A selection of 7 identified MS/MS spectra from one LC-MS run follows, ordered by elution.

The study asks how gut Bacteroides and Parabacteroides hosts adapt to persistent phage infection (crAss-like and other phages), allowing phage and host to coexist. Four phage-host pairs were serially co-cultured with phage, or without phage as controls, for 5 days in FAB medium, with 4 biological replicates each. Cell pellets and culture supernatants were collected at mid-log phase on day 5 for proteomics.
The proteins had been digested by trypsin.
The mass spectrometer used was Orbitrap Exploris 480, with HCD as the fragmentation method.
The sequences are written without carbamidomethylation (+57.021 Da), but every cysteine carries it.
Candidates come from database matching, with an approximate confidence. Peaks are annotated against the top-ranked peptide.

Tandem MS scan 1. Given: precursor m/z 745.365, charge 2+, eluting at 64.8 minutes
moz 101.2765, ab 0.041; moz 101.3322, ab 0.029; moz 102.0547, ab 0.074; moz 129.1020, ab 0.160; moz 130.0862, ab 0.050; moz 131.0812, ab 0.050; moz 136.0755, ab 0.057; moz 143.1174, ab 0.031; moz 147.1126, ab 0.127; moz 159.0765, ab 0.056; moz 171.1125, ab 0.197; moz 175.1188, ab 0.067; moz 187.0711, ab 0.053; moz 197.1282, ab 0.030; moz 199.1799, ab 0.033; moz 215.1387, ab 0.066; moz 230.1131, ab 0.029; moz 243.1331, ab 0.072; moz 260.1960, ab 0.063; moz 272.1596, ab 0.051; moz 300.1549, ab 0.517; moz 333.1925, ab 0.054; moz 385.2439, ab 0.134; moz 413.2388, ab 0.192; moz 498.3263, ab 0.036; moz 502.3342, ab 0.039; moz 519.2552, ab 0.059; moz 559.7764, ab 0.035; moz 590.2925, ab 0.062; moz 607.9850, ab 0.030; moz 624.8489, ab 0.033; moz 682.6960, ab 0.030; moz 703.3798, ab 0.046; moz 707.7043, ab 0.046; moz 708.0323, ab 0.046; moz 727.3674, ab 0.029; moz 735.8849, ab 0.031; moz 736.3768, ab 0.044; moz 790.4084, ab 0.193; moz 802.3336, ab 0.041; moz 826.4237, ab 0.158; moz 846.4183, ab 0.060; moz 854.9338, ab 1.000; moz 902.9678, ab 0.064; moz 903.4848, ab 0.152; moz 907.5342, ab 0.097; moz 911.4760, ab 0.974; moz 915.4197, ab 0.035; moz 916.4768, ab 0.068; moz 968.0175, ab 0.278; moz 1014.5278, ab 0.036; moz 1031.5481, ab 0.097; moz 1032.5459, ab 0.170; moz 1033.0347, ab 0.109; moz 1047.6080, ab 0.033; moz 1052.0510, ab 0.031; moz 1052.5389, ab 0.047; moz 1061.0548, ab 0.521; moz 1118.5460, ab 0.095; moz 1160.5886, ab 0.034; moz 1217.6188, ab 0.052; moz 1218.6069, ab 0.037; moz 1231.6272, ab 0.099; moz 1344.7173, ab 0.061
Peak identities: [(147.1126, "y1"), (333.1925, "y2"), (519.2552, "y4"), (590.2925, "y5"), (703.3798, "y6"), (790.4084, "y7"), (903.4848, "y8"), (1031.5481, "y9"), (1160.5886, "y10"), (1217.6188, "y11"), (159.0765, "b2"), (129.1020, "y1-H2O"), (130.0862, "y1-NH3"), (1014.5278, "y9-NH3"), (131.0812, "a2"), (102.0547, "immonium E")]
Suggested sequence: SANGEQISLAGEWK
Confidence: 99%
PTMs: none
Formula: C64H100N18O23
Calculated monoisotopic mass: 1488.7209 Da
Explained intensity: 18%
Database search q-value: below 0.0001

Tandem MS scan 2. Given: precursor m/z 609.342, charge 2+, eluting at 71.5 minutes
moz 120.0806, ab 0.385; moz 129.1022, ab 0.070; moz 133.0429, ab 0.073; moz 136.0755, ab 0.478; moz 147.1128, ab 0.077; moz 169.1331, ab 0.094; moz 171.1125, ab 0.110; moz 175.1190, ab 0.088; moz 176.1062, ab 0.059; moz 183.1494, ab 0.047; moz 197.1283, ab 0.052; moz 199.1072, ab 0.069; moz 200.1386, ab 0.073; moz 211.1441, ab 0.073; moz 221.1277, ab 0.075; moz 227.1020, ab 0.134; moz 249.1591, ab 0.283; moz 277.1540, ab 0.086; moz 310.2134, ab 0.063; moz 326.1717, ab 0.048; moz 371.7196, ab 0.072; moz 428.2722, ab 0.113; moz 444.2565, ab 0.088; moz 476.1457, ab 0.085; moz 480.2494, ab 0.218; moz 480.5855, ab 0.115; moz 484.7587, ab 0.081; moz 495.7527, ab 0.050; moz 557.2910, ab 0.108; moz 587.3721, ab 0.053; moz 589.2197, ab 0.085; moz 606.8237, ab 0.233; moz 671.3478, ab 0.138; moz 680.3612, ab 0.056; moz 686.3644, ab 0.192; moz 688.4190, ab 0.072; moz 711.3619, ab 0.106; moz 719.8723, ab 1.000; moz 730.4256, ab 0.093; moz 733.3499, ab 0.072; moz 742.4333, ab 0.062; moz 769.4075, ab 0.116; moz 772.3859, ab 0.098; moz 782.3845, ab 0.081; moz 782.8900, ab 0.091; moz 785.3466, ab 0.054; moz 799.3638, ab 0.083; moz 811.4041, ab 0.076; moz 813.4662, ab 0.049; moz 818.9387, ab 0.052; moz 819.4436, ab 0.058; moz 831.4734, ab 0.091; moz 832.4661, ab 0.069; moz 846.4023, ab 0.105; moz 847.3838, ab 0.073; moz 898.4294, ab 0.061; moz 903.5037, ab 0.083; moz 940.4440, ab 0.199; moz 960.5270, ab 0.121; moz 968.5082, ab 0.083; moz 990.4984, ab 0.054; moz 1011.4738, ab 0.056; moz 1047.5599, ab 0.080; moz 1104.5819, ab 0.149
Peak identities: [(175.1190, "y1"), (587.3721, "y4"), (688.4190, "y5"), (903.5037, "y8"), (960.5270, "y9"), (1047.5599, "y10"), (1104.5819, "y11"), (171.1125, "b2")]
Suggested sequence: LGSGGGTTWLLR
Confidence: 90%
PTMs: none
Formula: C54H88N16O16
Calculated monoisotopic mass: 1216.6564 Da
Explained intensity: 10%
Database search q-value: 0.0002
Probably co-isolated: MDNDIPLVVPEVNAADAKDRPR (4+, m/z 609.56): y3 428.2722, b4 476.1457, y6 742.4333, b7 799.3638, b8 898.4294

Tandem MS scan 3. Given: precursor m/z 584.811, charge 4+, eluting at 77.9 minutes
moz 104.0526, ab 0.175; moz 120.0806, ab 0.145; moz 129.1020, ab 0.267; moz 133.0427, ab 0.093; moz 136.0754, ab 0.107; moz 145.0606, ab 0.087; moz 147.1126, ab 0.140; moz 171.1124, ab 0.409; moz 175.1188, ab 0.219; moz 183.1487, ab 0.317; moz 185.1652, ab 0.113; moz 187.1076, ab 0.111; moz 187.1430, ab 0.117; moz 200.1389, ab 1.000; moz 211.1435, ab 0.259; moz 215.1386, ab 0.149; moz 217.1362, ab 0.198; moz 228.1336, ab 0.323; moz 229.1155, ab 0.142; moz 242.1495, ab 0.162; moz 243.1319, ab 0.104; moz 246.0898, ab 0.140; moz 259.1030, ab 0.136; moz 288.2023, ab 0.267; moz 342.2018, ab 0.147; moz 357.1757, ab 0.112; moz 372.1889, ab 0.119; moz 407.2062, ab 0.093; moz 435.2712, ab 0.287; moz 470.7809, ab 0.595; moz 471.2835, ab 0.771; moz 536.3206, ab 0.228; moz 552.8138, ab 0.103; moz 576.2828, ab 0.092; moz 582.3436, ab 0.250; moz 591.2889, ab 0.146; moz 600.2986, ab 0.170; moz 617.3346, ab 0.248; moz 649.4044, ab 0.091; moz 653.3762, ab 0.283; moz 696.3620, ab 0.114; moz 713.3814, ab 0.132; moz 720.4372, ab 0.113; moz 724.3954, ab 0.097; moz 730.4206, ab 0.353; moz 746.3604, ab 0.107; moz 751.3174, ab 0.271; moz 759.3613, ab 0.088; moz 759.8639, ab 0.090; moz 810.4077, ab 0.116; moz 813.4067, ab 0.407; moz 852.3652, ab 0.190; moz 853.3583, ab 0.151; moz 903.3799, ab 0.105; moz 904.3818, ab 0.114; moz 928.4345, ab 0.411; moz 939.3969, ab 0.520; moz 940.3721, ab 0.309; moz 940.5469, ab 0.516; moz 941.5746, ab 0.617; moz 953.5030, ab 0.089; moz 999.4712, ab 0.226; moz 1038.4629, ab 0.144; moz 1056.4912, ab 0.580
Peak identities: [(175.1188, "y1"), (288.2023, "y2"), (435.2712, "y3"), (536.3206, "y4"), (649.4044, "y5"), (720.4372, "y6"), (724.3954, "b6"), (759.3613, "b13++"), (120.0806, "immonium F"), (136.0754, "immonium Y"), (759.8639, "b13++ 13C")]
Suggested sequence: ILRDPEASDNDKYVALTFLR
Confidence: 90%
PTMs: none
Formula: C104H166N28O33
Calculated monoisotopic mass: 2335.2172 Da
Explained intensity: 12%
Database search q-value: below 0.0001
Probably co-isolated: GSNLVEIVSTCNSGWK (3+, m/z 584.28): b2 145.0606, y1 147.1126, b3 259.1030, b4 372.1889, y5 591.2889, b6 600.2986, b7 713.3814, y6 751.3174, y7 852.3652, y8 939.3969, y9 1038.4629

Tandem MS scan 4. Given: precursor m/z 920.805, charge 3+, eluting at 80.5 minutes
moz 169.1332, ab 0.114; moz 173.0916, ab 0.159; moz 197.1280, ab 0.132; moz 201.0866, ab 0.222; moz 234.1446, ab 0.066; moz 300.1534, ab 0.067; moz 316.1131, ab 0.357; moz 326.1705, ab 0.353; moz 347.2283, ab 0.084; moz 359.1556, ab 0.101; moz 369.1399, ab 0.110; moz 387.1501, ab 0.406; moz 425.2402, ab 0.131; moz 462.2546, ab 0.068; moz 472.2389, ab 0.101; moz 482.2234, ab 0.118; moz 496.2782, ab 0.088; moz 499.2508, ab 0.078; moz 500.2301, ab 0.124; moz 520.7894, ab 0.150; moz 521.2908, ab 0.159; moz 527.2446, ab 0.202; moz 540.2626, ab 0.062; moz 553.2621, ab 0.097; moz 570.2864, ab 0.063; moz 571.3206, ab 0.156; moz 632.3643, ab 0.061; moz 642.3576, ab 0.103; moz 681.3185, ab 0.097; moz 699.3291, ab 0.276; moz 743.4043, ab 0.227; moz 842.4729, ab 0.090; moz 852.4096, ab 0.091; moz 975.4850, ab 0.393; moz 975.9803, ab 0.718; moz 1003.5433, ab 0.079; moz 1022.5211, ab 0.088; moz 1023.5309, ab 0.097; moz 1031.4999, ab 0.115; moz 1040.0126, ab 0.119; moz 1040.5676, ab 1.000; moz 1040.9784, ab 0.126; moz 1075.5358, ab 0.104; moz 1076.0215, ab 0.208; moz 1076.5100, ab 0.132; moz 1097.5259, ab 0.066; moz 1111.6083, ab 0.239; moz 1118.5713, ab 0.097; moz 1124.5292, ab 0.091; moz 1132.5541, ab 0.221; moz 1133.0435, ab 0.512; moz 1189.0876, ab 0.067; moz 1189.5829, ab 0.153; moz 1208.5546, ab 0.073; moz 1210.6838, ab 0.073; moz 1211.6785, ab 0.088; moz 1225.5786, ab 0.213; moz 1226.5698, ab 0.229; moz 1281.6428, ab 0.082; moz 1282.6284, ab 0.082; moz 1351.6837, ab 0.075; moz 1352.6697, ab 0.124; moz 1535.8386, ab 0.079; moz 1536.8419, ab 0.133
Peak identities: [(571.3206, "y5"), (642.3576, "y6"), (743.4043, "y7"), (842.4729, "y8"), (1040.5676, "y10"), (520.7894, "y10++"), (1111.6083, "y11"), (1210.6838, "y12"), (1535.8386, "y15"), (499.2508, "b4"), (570.2864, "b5"), (699.3291, "b6"), (1225.5786, "b11"), (369.1399, "b3-NH3"), (482.2234, "b4-NH3"), (553.2621, "b5-NH3"), (681.3185, "b6-H2O"), (1208.5546, "b11-NH3"), (300.1534, "int. EVA"), (326.1705, "int. EPV"), (425.2402, "int. PVEV"), (496.2782, "int. PVEVA"), (527.2446, "int. PQTAE"), (521.2908, "y10++ 13C"), (1211.6785, "y12 13C"), (1536.8419, "y15 13C")]
Suggested sequence: QQELAEPQTAEPVEVAPTVTAPVEAR
Confidence: 90%
PTMs: none
Formula: C119H194N32O43
Calculated monoisotopic mass: 2759.3978 Da
Explained intensity: 42%
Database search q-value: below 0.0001

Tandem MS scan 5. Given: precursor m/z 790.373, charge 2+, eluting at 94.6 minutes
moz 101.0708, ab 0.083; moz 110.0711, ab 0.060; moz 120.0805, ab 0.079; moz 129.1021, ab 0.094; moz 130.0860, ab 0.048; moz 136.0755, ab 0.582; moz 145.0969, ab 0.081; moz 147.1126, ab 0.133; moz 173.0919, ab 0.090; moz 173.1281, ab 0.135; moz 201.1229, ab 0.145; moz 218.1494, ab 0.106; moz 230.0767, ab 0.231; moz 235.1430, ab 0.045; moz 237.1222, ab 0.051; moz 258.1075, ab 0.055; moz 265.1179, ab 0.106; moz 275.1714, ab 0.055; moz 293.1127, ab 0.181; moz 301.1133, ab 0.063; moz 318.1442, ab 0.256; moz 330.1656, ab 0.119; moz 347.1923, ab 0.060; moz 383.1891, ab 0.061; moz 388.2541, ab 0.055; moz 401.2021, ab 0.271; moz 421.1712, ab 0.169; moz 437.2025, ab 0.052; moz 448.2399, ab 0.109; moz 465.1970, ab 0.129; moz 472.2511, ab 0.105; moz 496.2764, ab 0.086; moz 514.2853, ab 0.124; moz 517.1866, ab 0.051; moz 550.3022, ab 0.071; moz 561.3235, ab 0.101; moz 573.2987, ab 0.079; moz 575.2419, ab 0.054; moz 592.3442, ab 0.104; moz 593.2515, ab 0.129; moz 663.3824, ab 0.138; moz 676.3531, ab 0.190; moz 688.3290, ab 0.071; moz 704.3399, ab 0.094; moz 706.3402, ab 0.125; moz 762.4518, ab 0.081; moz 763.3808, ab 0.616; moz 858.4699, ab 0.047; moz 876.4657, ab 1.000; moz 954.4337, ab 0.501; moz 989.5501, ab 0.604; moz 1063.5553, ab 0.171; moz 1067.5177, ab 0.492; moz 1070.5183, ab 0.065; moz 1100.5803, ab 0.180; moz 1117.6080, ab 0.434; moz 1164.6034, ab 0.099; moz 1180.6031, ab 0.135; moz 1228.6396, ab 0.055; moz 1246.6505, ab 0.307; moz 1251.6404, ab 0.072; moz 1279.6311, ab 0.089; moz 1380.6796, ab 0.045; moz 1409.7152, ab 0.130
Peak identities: [(147.1126, "y1"), (275.1714, "y2"), (388.2541, "y3"), (592.3442, "y5"), (663.3824, "y6"), (762.4518, "y7"), (1063.5553, "y9"), (1164.6034, "y10"), (1279.6311, "y11"), (230.0767, "b2"), (301.1133, "b3"), (517.1866, "b5"), (129.1021, "y1-H2O"), (130.0860, "y1-NH3"), (101.0708, "immonium Q"), (120.0805, "immonium F")]
Suggested sequence: DNADTWDVAGFIQK
Confidence: 90%
PTMs: none
Formula: C70H102N18O24
Calculated monoisotopic mass: 1578.7314 Da
Explained intensity: 15%
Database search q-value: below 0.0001
Probably co-isolated: SIEAIIYSMTPAER (2+, m/z 790.90): b2 201.1229, b3 330.1656, b4 401.2021, y4 472.2511, b5 514.2853, y5 573.2987, y6 704.3399, y8 954.4337, y9 1067.5177, y10 1180.6031, y11 1251.6404, y12 1380.6796

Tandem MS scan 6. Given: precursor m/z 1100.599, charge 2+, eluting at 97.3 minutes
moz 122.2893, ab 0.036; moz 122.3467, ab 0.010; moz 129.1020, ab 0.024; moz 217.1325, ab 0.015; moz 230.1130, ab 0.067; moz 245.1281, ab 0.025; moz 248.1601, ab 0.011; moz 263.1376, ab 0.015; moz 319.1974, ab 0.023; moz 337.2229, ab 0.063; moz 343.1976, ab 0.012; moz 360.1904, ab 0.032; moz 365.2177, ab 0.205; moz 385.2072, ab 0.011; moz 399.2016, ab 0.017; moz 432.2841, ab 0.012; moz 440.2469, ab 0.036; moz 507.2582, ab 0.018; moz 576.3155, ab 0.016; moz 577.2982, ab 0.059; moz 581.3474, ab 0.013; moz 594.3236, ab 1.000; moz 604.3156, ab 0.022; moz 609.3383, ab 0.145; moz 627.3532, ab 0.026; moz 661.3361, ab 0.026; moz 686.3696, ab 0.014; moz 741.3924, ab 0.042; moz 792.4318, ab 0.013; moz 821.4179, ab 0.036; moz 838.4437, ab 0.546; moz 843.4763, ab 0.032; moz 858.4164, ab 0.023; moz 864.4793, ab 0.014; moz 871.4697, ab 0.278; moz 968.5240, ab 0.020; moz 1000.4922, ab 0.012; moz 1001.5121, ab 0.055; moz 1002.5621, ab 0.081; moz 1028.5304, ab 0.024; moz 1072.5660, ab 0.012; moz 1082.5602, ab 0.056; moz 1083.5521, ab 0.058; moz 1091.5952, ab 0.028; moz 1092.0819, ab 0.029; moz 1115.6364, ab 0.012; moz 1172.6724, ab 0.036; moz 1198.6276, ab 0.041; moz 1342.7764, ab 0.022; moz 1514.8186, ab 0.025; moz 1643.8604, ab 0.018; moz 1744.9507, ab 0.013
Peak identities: [(248.1601, "y2"), (319.1974, "y3"), (432.2841, "y4"), (792.4318, "y7"), (1002.5621, "y9"), (1115.6364, "y10"), (1172.6724, "y11"), (1342.7764, "y13"), (1514.8186, "y15"), (1643.8604, "y16"), (343.1976, "b3"), (686.3696, "b6"), (858.4164, "b8"), (1028.5304, "b10"), (1198.6276, "b12"), (129.1020, "y1-H2O"), (1091.5952, "p-H2O++"), (1092.0819, "p-NH3++")]
Suggested sequence: VKDLTEGDGLGLPICSLIATK
Confidence: 90%
PTMs: only the fixed ones
Formula: C96H166N24O32S
Calculated monoisotopic mass: 2199.1821 Da
Explained intensity: 13%
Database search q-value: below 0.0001

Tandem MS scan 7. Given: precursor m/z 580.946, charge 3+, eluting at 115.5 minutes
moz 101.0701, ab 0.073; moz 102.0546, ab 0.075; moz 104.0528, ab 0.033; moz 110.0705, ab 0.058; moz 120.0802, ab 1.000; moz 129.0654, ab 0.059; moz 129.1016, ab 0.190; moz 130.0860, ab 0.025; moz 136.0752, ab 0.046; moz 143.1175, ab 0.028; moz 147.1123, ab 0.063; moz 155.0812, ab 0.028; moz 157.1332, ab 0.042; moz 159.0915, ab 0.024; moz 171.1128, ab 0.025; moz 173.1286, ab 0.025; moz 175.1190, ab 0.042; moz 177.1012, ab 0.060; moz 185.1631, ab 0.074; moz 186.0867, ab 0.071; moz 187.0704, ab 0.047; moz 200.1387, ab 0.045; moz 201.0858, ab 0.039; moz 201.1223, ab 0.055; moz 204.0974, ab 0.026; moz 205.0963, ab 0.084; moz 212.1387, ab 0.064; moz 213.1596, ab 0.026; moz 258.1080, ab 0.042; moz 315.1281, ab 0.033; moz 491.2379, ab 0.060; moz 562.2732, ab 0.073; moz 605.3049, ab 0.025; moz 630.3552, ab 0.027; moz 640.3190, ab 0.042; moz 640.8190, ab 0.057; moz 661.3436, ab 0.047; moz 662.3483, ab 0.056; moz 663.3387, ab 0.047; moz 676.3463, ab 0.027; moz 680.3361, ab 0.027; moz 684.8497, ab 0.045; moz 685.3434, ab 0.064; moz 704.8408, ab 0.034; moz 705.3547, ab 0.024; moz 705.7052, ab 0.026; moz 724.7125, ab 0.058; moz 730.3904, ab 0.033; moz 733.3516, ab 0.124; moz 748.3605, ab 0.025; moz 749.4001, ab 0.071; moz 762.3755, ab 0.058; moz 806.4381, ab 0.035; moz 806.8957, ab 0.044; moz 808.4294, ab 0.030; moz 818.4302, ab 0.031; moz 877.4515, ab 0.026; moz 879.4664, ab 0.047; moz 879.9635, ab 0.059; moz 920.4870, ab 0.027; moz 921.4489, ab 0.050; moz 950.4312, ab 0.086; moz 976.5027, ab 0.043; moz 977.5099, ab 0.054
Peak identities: [(147.1123, "y1"), (680.3361, "y5"), (808.4294, "y6"), (879.4664, "y7"), (640.3190, "y11++"), (704.8408, "y12++"), (733.3516, "y13++"), (806.8957, "y14++"), (129.0654, "b2"), (129.1016, "y1-H2O"), (130.0860, "y1-NH3"), (101.0701, "a2"), (258.1080, "int. GEA"), (102.0546, "immonium E"), (120.0802, "immonium F"), (159.0915, "immonium W"), (640.8190, "y11++ 13C")]
Suggested sequence: GAFGEAEAEAKFEAWK
Confidence: 99%
PTMs: none
Formula: C80H113N19O25
Calculated monoisotopic mass: 1739.8155 Da
Explained intensity: 48%
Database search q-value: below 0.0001